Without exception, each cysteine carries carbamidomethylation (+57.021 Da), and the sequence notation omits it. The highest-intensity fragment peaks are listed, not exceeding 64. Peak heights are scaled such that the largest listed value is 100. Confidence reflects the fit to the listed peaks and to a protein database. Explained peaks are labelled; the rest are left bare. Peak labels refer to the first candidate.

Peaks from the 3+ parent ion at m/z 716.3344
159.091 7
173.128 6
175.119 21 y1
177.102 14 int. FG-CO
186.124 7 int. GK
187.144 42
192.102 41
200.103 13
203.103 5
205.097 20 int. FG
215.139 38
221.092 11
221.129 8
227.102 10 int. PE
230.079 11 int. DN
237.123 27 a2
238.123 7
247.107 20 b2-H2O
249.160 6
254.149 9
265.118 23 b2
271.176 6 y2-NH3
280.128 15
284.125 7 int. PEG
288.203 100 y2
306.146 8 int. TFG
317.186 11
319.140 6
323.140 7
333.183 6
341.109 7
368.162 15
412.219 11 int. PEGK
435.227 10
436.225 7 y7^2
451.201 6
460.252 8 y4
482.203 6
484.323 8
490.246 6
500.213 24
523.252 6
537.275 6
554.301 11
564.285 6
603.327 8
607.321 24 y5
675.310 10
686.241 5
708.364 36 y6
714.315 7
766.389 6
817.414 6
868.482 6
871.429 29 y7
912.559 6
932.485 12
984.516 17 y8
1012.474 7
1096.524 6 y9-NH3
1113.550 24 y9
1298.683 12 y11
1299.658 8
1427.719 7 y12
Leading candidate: YTEDNPEGKELYTFGDIR [0.99]
Mods: none
Molecular formula: C95H139N23O34
Calculated mass: 2145.9855 Da
Error: -1.9 ppm
Backbone bonds with an ion: 11 of 17
Order taken from the database: Y1-T2, E3-P6, G8-K9, G15-D16

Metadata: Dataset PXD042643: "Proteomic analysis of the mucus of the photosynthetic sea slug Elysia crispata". Material from Elysia crispata was analysed. Recorded for this sample: material: mucus; time: adult. Protease used: trypsin. Acquired on Q Exactive with HCD.